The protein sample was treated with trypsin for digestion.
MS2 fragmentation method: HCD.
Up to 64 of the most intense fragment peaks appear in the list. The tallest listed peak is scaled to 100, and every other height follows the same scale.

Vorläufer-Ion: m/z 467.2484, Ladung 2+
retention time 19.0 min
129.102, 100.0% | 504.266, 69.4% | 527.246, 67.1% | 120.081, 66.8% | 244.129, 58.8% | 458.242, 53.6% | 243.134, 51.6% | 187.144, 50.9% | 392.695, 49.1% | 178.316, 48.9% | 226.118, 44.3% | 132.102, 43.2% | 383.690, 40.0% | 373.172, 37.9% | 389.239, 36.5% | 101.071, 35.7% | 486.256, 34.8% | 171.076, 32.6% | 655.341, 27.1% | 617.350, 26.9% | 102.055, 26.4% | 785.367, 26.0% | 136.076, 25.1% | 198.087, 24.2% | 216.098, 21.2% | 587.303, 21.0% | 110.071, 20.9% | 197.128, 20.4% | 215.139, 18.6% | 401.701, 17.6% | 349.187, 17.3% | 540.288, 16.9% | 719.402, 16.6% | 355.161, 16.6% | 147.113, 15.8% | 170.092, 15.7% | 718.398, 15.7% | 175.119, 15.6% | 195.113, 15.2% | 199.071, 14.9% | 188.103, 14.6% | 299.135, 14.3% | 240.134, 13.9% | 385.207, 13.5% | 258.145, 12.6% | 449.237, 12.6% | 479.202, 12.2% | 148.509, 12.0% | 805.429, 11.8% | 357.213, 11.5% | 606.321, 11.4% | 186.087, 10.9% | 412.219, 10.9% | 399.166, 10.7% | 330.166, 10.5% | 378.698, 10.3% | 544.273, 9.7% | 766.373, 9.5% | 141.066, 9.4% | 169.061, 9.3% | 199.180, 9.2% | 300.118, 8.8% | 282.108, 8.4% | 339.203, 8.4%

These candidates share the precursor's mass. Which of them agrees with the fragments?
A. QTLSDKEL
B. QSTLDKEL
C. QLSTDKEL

Best fit: B
Matched b and y ions stand at 5 for A, 8 for B and 5 for C.

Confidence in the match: secure
Interpreted peaks: a1 at 101.071, imm(E) at 102.055, y1 at 132.102, internal TL-CO at 187.144, a2 at 188.103, internal TL-H2O at 197.128, b2-H2O at 198.087, b2-NH3 at 199.071, internal TL at 215.139, b2 at 216.098, internal KE-H2O at 240.134, y2-H2O at 243.134, internal DK at 244.129, internal KE at 258.145, b3-H2O at 299.135, b3-NH3 at 300.118, internal TLD at 330.166, internal DKE-H2O at 355.161, internal LDK at 357.213, internal DKE at 373.172, y3 at 389.239, b7-H2O^2+ at 392.695, b7^2+ at 401.701, b4-H2O at 412.219, prec-H2O^2+ at 458.242, y4-H2O at 486.256, y4 at 504.266, b5-H2O at 527.246, y5 at 617.350, b6-H2O at 655.341, y6 at 718.398, b7-NH3 at 785.367, y7 at 805.429